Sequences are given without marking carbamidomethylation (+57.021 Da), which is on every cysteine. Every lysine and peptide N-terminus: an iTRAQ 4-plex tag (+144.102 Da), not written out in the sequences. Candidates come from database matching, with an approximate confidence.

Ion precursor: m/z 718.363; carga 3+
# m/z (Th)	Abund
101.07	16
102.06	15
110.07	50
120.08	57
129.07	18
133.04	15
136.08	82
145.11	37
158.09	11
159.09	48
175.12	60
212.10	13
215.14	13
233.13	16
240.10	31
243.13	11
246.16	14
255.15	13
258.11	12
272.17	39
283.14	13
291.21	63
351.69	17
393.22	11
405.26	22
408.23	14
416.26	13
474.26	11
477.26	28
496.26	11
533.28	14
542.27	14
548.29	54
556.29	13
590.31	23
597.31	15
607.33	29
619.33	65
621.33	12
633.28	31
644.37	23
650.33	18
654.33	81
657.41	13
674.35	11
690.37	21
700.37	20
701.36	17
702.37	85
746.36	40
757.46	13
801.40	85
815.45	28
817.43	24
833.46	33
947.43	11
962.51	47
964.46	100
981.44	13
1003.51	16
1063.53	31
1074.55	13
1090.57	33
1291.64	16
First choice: QGFAATLEQVYFGTSHPR
Certainty: good, 90%
Calculated mass: 2152.0823 Da | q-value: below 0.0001
Marked peaks: [(101.07, "imm Q"), (102.06, "imm E"), (110.07, "imm H"), (120.08, "imm F"), (136.08, "imm Y"), (145.11, "intact tag"), (158.09, "y1-NH3"), (175.12, "y1"), (215.14, "int TL"), (240.10, "int EQ-H2O"), (243.13, "int LE"), (255.15, "y2-NH3"), (258.11, "int EQ"), (272.17, "y2"), (477.26, "b3"), (496.26, "y4"), (548.29, "b4"), (597.31, "y5"), (619.33, "b5"), (654.33, "y6"), (702.37, "b6-H2O"), (801.40, "y7"), (815.45, "b7-H2O"), (833.46, "b7"), (947.43, "y8-NH3"), (962.51, "b8"), (964.46, "y8"), (1063.53, "y9"), (1090.57, "b9")]

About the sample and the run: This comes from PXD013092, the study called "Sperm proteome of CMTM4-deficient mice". organism=Mus musculus. The sample: material: sperm; itraq mix: Cmtm4 knockout and wild type. Peptides were generated by digestion with trypsin. Instrument: Q Exactive.